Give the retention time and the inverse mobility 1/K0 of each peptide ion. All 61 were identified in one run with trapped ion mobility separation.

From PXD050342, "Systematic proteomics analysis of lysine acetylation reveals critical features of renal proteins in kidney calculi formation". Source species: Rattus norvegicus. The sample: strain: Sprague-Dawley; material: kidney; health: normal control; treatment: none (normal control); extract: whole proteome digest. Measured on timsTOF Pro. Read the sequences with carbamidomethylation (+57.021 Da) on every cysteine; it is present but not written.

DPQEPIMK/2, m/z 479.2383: 17.9 min, 1/K0 0.860
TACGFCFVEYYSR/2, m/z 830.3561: 63.9 min, 1/K0 1.077
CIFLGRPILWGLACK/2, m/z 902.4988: 78.5 min, 1/K0 1.181
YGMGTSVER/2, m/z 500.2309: 15.1 min, 1/K0 0.865
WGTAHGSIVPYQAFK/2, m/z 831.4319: 50.3 min, 1/K0 1.118
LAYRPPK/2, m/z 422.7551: 10.4 min, 1/K0 0.830
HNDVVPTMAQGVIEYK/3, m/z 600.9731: 53.7 min, 1/K0 0.947
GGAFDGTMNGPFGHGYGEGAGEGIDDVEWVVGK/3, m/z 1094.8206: 77.8 min, 1/K0 1.087
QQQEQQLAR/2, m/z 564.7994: 8.0 min, 1/K0 0.925
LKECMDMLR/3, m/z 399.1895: 27.2 min, 1/K0 0.782
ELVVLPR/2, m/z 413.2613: 43.3 min, 1/K0 0.789
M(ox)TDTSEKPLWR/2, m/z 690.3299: 20.2 min, 1/K0 0.985
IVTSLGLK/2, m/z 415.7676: 34.4 min, 1/K0 0.787
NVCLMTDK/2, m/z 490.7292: 21.2 min, 1/K0 0.852
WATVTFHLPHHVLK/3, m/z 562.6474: 46.6 min, 1/K0 0.871
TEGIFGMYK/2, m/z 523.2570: 50.7 min, 1/K0 0.864
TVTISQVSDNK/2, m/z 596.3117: 18.6 min, 1/K0 0.929
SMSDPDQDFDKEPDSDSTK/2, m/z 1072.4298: 20.7 min, 1/K0 1.184
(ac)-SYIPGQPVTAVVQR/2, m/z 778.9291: 63.2 min, 1/K0 1.063
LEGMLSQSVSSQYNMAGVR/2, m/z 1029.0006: 54.8 min, 1/K0 1.199
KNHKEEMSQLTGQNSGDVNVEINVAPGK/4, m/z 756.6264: 35.0 min, 1/K0 0.985
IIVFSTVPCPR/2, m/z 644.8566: 56.1 min, 1/K0 1.019
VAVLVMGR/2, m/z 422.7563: 37.8 min, 1/K0 0.808
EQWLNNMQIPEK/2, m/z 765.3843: 54.1 min, 1/K0 1.039
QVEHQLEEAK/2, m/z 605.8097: 9.4 min, 1/K0 0.957
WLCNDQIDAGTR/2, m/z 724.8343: 35.1 min, 1/K0 0.997
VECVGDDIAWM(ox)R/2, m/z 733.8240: 42.2 min, 1/K0 1.002
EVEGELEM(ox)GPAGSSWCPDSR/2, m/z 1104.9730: 33.5 min, 1/K0 1.206
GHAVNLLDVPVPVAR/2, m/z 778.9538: 62.5 min, 1/K0 1.049
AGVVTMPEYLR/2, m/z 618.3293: 52.8 min, 1/K0 0.916
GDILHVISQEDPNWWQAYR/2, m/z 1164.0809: 78.5 min, 1/K0 1.296
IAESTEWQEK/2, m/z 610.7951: 18.8 min, 1/K0 0.942
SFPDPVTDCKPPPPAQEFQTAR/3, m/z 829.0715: 50.1 min, 1/K0 0.957
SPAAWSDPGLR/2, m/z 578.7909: 39.3 min, 1/K0 0.964
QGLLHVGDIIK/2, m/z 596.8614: 50.6 min, 1/K0 0.961
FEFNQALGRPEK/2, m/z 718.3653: 36.9 min, 1/K0 1.052
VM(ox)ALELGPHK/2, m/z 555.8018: 23.7 min, 1/K0 0.899
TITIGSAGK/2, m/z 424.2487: 17.6 min, 1/K0 0.792
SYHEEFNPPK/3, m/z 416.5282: 16.5 min, 1/K0 0.776
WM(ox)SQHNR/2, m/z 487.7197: 7.2 min, 1/K0 0.831
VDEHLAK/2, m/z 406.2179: 7.7 min, 1/K0 0.801
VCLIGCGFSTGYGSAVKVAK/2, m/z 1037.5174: 63.9 min, 1/K0 1.217
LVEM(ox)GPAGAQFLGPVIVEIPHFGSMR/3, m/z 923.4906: 80.3 min, 1/K0 1.213
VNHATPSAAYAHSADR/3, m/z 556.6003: 8.1 min, 1/K0 0.919
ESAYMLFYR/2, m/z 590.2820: 59.3 min, 1/K0 0.921
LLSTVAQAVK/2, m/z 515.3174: 33.0 min, 1/K0 0.863
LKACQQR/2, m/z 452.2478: 6.0 min, 1/K0 0.804
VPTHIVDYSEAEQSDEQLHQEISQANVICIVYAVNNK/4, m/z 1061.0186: 77.6 min, 1/K0 1.059
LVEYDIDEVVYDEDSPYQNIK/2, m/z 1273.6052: 72.1 min, 1/K0 1.338
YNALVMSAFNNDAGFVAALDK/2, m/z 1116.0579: 80.1 min, 1/K0 1.307
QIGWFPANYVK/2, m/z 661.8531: 67.0 min, 1/K0 0.996
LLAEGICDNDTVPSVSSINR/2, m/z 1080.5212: 56.8 min, 1/K0 1.220
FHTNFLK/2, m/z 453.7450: 25.4 min, 1/K0 0.836
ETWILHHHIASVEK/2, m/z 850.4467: 26.2 min, 1/K0 1.113
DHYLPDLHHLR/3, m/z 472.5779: 29.0 min, 1/K0 0.816
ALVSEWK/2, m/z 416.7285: 30.2 min, 1/K0 0.778
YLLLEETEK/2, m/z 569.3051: 44.7 min, 1/K0 0.910
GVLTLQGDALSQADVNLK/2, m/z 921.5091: 65.4 min, 1/K0 1.169
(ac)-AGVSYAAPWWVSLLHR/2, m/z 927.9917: 83.5 min, 1/K0 1.192
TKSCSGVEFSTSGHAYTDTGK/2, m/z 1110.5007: 17.1 min, 1/K0 1.249
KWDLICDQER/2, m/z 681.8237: 34.9 min, 1/K0 0.980